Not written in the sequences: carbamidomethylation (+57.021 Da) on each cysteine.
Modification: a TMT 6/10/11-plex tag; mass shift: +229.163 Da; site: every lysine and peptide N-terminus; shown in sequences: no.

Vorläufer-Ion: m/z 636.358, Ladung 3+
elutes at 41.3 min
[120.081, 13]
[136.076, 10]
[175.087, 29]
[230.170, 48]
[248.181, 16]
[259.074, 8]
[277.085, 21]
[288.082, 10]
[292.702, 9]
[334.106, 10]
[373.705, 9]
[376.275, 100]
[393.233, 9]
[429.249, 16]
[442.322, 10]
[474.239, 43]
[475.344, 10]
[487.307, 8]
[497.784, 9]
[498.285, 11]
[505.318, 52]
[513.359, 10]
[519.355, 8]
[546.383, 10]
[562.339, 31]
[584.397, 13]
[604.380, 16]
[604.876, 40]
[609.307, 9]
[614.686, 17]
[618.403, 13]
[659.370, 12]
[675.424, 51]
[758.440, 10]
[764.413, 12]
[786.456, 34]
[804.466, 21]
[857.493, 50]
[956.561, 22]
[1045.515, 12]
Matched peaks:
230.170: cleaved tag
259.074: internal-M(+15.99)E-H2O
277.085: internal-M(+15.99)E
334.106: internal-M(+15.99)EG
376.275: y1
442.322: b2
487.307: y2-H2O
505.318: y2
513.359: b3
584.397: b4
618.403: y3
675.424: y4
786.456: b6
804.466: y5
857.493: b7
956.561: b8
Proposed peptide: LVAASDAVM(+15.99)EGLEK
Confidence: 99%
Modified residues: oxidation on M9
Matched intensity: 56%
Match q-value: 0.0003
Measured neutral mass: 1906.052 Da

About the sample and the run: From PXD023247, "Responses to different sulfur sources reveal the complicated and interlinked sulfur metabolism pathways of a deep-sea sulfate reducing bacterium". The sample comes from Oceanidesulfovibrio marinus. The sample: run type: fraction series; strain: CS1; material: cells. Digestion enzyme: trypsin. Peptides were fragmented with HCD and the spectra were recorded on Q Exactive Plus.